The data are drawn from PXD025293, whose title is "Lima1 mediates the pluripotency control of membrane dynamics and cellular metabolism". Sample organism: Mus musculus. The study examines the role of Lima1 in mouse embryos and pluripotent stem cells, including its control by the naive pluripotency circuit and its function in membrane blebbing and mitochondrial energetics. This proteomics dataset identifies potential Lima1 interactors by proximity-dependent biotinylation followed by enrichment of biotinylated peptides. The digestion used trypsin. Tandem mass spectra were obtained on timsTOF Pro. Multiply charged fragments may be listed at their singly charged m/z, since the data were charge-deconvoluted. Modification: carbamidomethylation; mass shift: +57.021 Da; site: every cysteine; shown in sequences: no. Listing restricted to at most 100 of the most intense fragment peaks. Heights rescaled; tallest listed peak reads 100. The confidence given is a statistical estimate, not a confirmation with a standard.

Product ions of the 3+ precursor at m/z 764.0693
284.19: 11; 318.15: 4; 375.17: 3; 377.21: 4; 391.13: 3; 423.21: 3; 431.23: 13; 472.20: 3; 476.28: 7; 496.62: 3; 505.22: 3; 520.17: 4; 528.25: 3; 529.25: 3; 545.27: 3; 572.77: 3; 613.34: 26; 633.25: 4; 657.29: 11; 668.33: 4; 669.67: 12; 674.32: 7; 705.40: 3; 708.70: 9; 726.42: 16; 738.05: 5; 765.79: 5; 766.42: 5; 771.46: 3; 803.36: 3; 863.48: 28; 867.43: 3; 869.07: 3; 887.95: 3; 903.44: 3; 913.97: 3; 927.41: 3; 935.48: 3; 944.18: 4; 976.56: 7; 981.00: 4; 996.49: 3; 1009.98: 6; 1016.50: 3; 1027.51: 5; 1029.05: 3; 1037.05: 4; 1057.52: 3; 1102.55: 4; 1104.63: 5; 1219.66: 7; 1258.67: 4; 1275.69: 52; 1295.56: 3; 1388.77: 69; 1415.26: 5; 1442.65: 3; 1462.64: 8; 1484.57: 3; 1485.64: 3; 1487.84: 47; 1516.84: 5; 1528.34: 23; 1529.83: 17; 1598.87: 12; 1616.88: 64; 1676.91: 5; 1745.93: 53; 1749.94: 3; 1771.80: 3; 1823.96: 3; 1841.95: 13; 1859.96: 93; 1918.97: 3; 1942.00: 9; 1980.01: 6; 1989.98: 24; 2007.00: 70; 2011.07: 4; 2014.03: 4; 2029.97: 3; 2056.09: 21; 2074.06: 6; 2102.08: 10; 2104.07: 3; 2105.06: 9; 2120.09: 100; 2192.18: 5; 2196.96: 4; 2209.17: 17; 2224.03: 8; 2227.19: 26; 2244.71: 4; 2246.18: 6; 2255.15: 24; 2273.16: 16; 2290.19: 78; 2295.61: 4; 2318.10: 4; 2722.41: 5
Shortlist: {"GILM(+15.99)NEEVLGNQIHLHVTTR": 0.99}
Precursor mass error: -1.7 ppm | Cleavages seen: 15 of 19 | Protein: Translation initiation factor eIF2B subunit epsilon (Eif2b5, Q8CHW4) | Protein's organism: Mus musculus | Observed mass: 2289.186 Da | Order taken from the database: G1-I2, G10-N11, T18-R20
What each peak is: 284.19 = b3 | 375.17 = internal LM(+15.99)N | 377.21 = y3 | 391.13 = internal M(+15.99)NE | 431.23 = b4 | 472.20 = internal NEEV | 476.28 = y4 | 520.17 = internal M(+15.99)NEE | 528.25 = b5-17 | 545.27 = b5 | 613.34 = y5 | 657.29 = b6-17 | 669.67 = y17^3 | 674.32 = b6 | 726.42 = y6 | 803.36 = b7 | 863.48 = y7 | 976.56 = y8 | 1104.63 = y9 | 1258.67 = y11-17 | 1275.69 = y11 | 1388.77 = y12 | 1487.84 = y13 | 1598.87 = y14-18 | 1616.88 = y14 | 1745.93 = y15 | 1841.95 = y16-18 | 1859.96 = y16 | 1989.98 = y17-17 | 2007.00 = y17 | 2056.09 = y18-64 | 2102.08 = y18-18 | 2120.09 = y18 | 2290.19 = precursor